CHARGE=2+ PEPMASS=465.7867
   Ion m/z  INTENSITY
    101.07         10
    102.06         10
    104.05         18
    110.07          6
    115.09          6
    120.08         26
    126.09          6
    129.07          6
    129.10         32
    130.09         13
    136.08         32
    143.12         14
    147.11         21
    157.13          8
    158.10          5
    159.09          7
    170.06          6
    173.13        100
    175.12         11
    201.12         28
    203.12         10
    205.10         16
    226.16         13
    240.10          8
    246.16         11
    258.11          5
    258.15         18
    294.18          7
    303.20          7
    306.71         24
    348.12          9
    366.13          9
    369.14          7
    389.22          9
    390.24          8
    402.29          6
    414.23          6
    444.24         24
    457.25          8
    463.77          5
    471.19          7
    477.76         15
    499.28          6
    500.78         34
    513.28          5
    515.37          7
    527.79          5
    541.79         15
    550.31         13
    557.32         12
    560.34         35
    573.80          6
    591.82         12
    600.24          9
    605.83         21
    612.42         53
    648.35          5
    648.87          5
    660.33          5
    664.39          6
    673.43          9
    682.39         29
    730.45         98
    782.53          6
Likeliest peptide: SLGIGLSGVK
ID confidence: 99%
PTMs: none; Molecular formula: C41H75N11O13; Monoisotopic mass: 929.5546 Da; Share of listed intensity explained: 37%; Backbone bonds with an ion: 6 of 9; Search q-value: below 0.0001; Order not shown by the fragments: S1-L2, G5-L6, G8-V9
Interpreted peaks: 129.10 [y1-H2O], 130.09 [y1-NH3], 147.11 [y1], 173.13 [a2], 201.12 [b2], 258.15 [b3], 303.20 [y3], 390.24 [y4], 560.34 [y6], 673.43 [y7], 730.45 [y8]

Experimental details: Sampled organism(s): Desulfofundulus sp. TPOSR. The sample: strain: TPOSR (DSM 110707); genome: GCF_011393055.1; material: cells; treatment: lactate (20 mM) as electron donor; time: mid-exponential phase. Digest: trypsin. Fragment spectra were generated by HCD and measured on Orbitrap Exploris 480.